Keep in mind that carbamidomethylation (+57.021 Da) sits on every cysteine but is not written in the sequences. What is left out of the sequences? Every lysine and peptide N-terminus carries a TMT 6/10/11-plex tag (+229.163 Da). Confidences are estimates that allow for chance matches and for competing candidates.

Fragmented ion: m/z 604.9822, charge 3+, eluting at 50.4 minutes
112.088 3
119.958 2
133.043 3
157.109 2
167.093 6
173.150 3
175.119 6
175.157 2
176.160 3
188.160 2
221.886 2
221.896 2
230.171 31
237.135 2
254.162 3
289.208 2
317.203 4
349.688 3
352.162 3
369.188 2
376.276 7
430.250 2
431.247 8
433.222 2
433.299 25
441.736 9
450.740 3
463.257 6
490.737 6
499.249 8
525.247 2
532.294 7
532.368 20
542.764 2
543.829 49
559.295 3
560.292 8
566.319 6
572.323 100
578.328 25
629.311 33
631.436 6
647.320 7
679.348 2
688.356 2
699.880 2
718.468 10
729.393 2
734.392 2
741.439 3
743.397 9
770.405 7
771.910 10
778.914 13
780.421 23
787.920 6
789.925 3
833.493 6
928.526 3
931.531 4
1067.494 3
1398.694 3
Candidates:
- SNES(ph)PRDSVVGK - 0.99
Modifications: phosphorylation on S4
Elemental formula: C67[13C]8H128N19[15N]2O28P
Error: +3.5 ppm
Cleavages seen: 10 of 11
Measured neutral mass: 1811.925 Da
Residues whose order the peaks leave open: P5-R6
Marked peaks: 376.276 (y1), 433.299 (y2), 532.368 (y3), 631.436 (y4), 718.468 (y5), 833.493 (y6), 543.829 (y8^2), 317.203 (b1), 431.247 (b2), 560.292 (b3), 699.880 (y11-98^2), 629.311 (b4-98), 441.736 (b6-98^2), 499.249 (b7-98^2), 542.764 (b8-98^2), 289.208 (a1), 532.294 (a3), 572.323 (p-98^3), 254.162 (internal-PR), 369.188 (internal-PRD), 112.088 (imm(R-17)), 230.171 (whole tag)

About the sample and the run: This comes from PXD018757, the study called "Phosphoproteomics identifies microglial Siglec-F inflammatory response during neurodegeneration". Sampled organism(s): Mus musculus. Sample details: method: TMT labelled, phosphopeptide enrichment, LC-MS/MS. The digest was prepared with trypsin. Ions fragmented via HCD.